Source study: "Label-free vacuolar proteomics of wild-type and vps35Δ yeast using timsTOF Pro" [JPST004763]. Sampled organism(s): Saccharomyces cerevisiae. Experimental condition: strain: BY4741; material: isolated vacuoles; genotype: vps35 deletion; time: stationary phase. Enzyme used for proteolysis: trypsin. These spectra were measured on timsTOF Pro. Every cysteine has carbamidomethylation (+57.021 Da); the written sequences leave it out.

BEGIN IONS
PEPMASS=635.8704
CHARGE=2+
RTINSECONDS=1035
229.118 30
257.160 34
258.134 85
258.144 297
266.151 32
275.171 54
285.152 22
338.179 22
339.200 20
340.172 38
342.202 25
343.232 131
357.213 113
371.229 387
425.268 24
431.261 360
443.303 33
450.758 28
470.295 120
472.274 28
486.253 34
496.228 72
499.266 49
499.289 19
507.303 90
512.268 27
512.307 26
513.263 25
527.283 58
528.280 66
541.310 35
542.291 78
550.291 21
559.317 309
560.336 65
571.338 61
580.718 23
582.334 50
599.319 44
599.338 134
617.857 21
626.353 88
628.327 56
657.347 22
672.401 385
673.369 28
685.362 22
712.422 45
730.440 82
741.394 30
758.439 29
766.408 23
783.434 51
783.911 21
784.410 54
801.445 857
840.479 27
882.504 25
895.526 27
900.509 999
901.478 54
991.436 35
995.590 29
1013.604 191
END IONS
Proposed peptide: SGLIVEIQGVQK 0.99
Modifications: none; Mass error: -2.4 ppm; Cleavages seen: 7 of 11; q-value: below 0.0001; Protein: Phospholipid-transporting ATPase DNF2 (DNF2, Q12675); Location: 866-877; Species: Saccharomyces cerevisiae; Order not shown by the fragments: S1-L3, G9-V10, Q11-K12
Fragment annotation: y2 = 275.171 | y4 = 431.261 | y5 = 559.317 | y6 = 672.401 | y7 = 801.445 | y8 = 900.509 | y8 2+ = 450.758 | y9 = 1013.604 | y9 2+ = 507.303 | b3 = 258.144 | b4 = 371.229 | b5 = 470.295 | b6 = 599.338 | b7 = 712.422 | b8 = 840.479 | y2-H2O = 257.160 | y3-NH3 = 357.213 | y5-NH3 = 542.291 | y7-H2O = 783.434 | y7-NH3 = 784.410 | y8-H2O = 882.504 | y9-H2O = 995.590 | a4 = 343.232 | int(VE) = 229.118 | int(IVE) = 342.202